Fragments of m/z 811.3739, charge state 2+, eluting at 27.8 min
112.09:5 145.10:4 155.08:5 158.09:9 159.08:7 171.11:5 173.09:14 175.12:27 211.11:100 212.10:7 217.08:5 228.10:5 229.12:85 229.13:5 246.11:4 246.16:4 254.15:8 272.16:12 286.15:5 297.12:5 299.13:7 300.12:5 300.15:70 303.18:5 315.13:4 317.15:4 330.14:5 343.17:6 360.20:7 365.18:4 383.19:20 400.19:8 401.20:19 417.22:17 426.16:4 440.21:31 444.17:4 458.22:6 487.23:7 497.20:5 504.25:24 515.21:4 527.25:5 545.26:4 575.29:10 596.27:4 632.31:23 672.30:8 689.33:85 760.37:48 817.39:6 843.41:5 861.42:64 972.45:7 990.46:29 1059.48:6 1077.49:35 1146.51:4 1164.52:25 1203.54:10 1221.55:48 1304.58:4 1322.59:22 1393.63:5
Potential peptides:
* [Acetyl]-SVATGSSETAGGASGGGAR, probability 99%
PTMs: acetylation on the N-terminus
Formula: C62H104N22O29
Theoretical neutral mass: 1620.7340 Da
Matched intensity: 93%
Protein's organism: Homo sapiens
Measured neutral mass: 1620.733 Da
Ion assignments: 175.12 -> y1 +R | 246.16 -> y2 +A | 303.18 -> y3 +G | 360.20 -> y4 +G | 417.22 -> y5 +G | 504.25 -> y6 +S | 575.29 -> y7 +A | 632.31 -> y8 +G | 689.33 -> y9 +G | 760.37 -> y10 +A | 861.42 -> y11 +T | 990.46 -> y12 +E | 1077.49 -> y13 +S | 1164.52 -> y14 +S | 1221.55 -> y15 +G | 1322.59 -> y16 +T | 1393.63 -> y17 +A | 229.12 -> b2 +[Acetyl]-SV | 300.15 -> b3 +A | 401.20 -> b4 +T | 458.22 -> b5 +G | 545.26 -> b6 +S | 158.09 -> y1-NH3 | 229.13 -> y2-NH3 | 286.15 -> y3-NH3 | 343.17 -> y4-NH3 | 400.19 -> y5-NH3 | 487.23 -> y6-NH3 | 672.30 -> y9-NH3 | 843.41 -> y11-H2O | 972.45 -> y12-H2O | 1059.48 -> y13-H2O | 1146.51 -> y14-H2O | 1203.54 -> y15-H2O | 1304.58 -> y16-H2O | 211.11 -> b2-H2O | 383.19 -> b4-H2O | 440.21 -> b5-H2O | 527.25 -> b6-H2O | 272.16 -> a3 | 145.10 -> internal AT-CO | 155.08 -> internal AT-H2O | 159.08 -> internal TG | 171.11 -> internal VA | 173.09 -> internal AT | 217.08 -> internal SE | 228.10 -> internal TGS-H2O | 246.11 -> internal TGS | 317.15 -> internal ATGS | 112.09 -> imm. R-NH3

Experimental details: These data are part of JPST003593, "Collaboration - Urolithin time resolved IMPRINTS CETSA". Biological source: Homo sapiens. Conditions of this sample: strain: HEK293; material: cells; fraction: 8. enzyme=trypsin. MS instrument: Q Exactive | fragmentation: HCD.